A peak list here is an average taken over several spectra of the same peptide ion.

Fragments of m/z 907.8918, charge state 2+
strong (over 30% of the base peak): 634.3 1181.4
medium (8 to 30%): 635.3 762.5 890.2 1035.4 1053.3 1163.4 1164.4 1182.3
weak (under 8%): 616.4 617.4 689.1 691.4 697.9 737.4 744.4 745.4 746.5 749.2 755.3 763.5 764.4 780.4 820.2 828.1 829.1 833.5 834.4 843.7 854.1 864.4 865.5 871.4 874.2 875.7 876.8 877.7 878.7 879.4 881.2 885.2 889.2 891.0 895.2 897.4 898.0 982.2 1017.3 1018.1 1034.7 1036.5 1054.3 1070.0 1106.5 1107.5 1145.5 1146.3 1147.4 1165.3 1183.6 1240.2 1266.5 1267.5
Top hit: SAFDQC(cam)ADSAQPGGTFR
Posterior probability: 99%
Could also be: n/a
Modified residues: carbamidomethylation on C6 | Molecular formula: C75H111N23O28S | Monoisotopic mass: 1813.7690 Da | Share of listed intensity explained: 71% | Bonds covered: 9 of 16 | Order not shown by the fragments: A2-D4, P12-R17
Peak assignments: y6 (634.3), y6 iso1 (635.3), y13++ (697.9), y7-NH3 (745.4), y7 (762.5), y7 iso1 (763.5), b7 (780.4), y8 (833.5), y8 iso1 (834.4), y16++ (864.4), b8 (895.2), y10 (1035.4), y10 iso1 (1036.5), b10 (1053.3), b10 iso1 (1054.3), y11 (1106.5), y11 iso1 (1107.5), b11-H2O (1163.4), b11 (1181.4), b11 iso1 (1182.3), y12 (1266.5), y12 iso1 (1267.5)

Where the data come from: Biological source: Rattus norvegicus. Fragmentation = CID. Fragments were measured at unit resolution, so match them within 0.5 m/z.